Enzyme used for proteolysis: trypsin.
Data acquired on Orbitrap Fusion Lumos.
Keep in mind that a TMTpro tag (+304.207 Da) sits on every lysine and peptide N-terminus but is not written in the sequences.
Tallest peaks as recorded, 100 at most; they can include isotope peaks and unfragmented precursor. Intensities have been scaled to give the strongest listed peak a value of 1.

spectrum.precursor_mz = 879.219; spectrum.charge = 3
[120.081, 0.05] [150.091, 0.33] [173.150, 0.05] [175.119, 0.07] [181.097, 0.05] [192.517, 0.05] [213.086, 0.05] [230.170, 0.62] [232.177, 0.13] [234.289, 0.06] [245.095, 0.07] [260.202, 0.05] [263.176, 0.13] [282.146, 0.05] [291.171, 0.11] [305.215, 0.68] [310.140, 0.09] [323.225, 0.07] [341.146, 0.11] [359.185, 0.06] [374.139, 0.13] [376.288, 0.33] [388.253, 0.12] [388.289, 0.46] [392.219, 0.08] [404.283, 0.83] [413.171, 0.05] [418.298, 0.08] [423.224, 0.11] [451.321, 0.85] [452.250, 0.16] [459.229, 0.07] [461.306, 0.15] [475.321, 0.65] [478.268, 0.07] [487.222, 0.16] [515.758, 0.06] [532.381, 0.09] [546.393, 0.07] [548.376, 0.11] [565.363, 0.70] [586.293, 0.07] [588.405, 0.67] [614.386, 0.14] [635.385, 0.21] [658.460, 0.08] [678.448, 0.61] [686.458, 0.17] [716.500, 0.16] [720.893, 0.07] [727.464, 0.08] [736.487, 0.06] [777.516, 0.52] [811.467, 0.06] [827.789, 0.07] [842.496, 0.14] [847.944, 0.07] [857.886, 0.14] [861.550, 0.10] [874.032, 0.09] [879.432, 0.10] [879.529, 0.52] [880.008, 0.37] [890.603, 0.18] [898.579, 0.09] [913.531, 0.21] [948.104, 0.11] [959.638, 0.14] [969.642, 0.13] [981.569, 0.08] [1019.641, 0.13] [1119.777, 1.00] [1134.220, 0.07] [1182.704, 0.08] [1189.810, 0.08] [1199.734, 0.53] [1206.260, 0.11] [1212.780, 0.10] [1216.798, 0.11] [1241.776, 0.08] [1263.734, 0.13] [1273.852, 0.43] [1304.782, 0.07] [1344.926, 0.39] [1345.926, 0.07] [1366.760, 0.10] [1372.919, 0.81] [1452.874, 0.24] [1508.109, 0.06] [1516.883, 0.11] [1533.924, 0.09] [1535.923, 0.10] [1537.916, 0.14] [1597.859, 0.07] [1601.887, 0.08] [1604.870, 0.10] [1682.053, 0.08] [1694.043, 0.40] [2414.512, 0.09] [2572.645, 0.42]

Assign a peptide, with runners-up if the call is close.
* VAIVKPGVPM(ox)EIVLNK: 0.99

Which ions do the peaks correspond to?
[(1119.78, "b5"), (451.32, "y1"), (404.28, "b1"), (1372.92, "b8"), (565.36, "y2"), (305.22, "intact tag"), (588.41, "b3"), (475.32, "b2"), (678.45, "y3"), (1199.73, "y8-CH4SO"), (777.52, "y4"), (1273.85, "b7"), (1344.93, "a8"), (376.29, "a1"), (1452.87, "y11-CH4SO"), (890.60, "y5"), (686.46, "internal VKPG"), (487.22, "internal PM(ox)EI"), (716.50, "internal AIVK"), (857.89, "precursor-CH4SO+++"), (374.14, "internal PM(ox)E"), (1263.73, "y8"), (1019.64, "y6"), (1516.88, "y11"), (532.38, "internal VK"), (1682.05, "b11-CH4SO"), (586.29, "internal PM(ox)EIV"), (1345.93, "a8 13C"), (245.10, "internal PM(ox)")]

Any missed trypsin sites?
None.

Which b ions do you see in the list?
b1, b2, b3, b5, b7 and b8.